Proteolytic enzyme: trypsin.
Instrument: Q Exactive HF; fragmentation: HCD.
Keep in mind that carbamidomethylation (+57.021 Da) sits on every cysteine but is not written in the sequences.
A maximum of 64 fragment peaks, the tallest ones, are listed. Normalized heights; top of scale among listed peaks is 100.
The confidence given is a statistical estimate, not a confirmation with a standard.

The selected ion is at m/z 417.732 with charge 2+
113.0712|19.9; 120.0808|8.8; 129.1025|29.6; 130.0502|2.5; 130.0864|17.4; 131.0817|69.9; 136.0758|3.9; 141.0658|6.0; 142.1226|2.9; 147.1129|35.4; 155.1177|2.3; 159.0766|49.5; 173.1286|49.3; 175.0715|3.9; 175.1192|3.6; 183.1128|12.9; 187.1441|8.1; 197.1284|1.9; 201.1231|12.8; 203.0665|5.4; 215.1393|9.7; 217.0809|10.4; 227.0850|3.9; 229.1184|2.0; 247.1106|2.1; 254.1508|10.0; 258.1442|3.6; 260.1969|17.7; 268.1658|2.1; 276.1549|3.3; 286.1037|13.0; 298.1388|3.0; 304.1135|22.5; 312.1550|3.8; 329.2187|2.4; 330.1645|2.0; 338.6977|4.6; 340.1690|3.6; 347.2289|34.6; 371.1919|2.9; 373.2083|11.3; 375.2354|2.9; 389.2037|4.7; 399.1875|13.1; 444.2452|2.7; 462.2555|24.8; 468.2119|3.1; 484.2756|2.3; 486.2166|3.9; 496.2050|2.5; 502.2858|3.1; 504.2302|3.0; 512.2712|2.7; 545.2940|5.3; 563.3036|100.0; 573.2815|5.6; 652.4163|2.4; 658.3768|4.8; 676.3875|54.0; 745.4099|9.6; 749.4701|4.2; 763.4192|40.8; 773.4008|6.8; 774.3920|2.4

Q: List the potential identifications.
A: ASLTDSLK - confident, 99%

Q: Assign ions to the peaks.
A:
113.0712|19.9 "n/a"; 120.0808|8.8 "n/a"; 129.1025|29.6 "y_1-H2O"; 130.0502|2.5 "n/a"; 130.0864|17.4 "y_1-NH3"; 131.0817|69.9 "a_2"; 136.0758|3.9 "n/a"; 141.0658|6.0 "b_2-H2O"; 142.1226|2.9 "n/a"; 147.1129|35.4 "y_1"; 155.1177|2.3 "n/a"; 159.0766|49.5 "b_2"; 173.1286|49.3 "int SL-CO"; 175.0715|3.9 "int DS-CO"; 175.1192|3.6 "n/a"; 183.1128|12.9 "int SL-H2O"; 187.1441|8.1 "int LT-CO"; 197.1284|1.9 "int LT-H2O"; 201.1231|12.8 "int SL"; 203.0665|5.4 "int DS"; 215.1393|9.7 "int LT"; 217.0809|10.4 "int TD"; 227.0850|3.9 "n/a"; 229.1184|2.0 "n/a"; 247.1106|2.1 "n/a"; 254.1508|10.0 "b_3-H2O"; 258.1442|3.6 "n/a"; 260.1969|17.7 "y_2"; 268.1658|2.1 "n/a"; 276.1549|3.3 "n/a"; 286.1037|13.0 "int TDS-H2O"; 298.1388|3.0 "n/a"; 304.1135|22.5 "int TDS"; 312.1550|3.8 "int LTD-H2O"; 329.2187|2.4 "y_3-H2O"; 330.1645|2.0 "int LTD"; 338.6977|4.6 "y_6++"; 340.1690|3.6 "n/a"; 347.2289|34.6 "y_3"; 371.1919|2.9 "n/a"; 373.2083|11.3 "b_4"; 375.2354|2.9 "n/a"; 389.2037|4.7 "n/a"; 399.1875|13.1 "n/a"; 444.2452|2.7 "y_4-H2O"; 462.2555|24.8 "y_4"; 468.2119|3.1 "n/a"; 484.2756|2.3 "n/a"; 486.2166|3.9 "n/a"; 496.2050|2.5 "n/a"; 502.2858|3.1 "n/a"; 504.2302|3.0 "n/a"; 512.2712|2.7 "n/a"; 545.2940|5.3 "y_5-H2O"; 563.3036|100.0 "y_5"; 573.2815|5.6 "n/a"; 652.4163|2.4 "n/a"; 658.3768|4.8 "y_6-H2O"; 676.3875|54.0 "y_6"; 745.4099|9.6 "y_7-H2O"; 749.4701|4.2 "n/a"; 763.4192|40.8 "y_7"; 773.4008|6.8 "n/a"; 774.3920|2.4 "n/a"

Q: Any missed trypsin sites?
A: No missed sites.

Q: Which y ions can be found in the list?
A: y1, y2, y3, y4, y5, y6 and y7.

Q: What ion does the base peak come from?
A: You are looking at y_5 at m/z 563.3036, which corresponds to the last 5 residues (TDSLK), charge 1+.